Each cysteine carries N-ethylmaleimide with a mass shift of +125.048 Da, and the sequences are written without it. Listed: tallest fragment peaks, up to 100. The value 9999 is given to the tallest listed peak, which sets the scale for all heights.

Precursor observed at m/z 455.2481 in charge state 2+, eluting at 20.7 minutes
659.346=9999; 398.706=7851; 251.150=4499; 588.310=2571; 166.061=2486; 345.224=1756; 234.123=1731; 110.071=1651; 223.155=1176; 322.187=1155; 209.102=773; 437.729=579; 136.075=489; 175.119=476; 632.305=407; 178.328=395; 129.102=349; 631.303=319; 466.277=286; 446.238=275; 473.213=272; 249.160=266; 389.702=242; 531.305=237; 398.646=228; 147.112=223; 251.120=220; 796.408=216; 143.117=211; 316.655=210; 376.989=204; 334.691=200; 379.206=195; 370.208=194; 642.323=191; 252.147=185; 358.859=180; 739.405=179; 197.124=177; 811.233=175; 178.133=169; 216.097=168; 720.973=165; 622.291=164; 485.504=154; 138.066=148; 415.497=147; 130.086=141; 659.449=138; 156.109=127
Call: IHAGADGLR, probability 99%
Modified residues: none
Molecular formula: C38H64N14O12
Calculated mass: 908.4828 Da
Mass error: -1.3 ppm
Cleavages seen: 7 of 8
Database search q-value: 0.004
Precursor neutral mass: 908.482 Da
Termini: one end was not made by the enzyme
Fragment matches: 110.071 (imm H) | 175.119 (y1) | 209.102 (internal-HA) | 223.155 (a2) | 251.150 (b2) | 322.187 (b3) | 345.224 (y3) | 379.206 (b4) | 389.702 (y8-H2O++) | 398.706 (y8++) | 446.238 (precursor-H2O++) | 588.310 (y6) | 622.291 (b7) | 642.323 (y7-NH3) | 659.346 (y7) | 796.408 (y8)

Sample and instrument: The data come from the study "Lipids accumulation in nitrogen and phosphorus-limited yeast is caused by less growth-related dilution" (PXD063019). Organisms in this study: Yarrowia lipolytica and Rhodotorula toruloides. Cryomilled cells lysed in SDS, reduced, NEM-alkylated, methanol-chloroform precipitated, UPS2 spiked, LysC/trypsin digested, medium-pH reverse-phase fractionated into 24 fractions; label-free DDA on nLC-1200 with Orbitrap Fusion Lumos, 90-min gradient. The sample: strain: IFO0880; material: cells; method: label-free data-dependent acquisition, Orbitrap Fusion Lumos. For digestion, trypsin was used. Peptides were fragmented with HCD.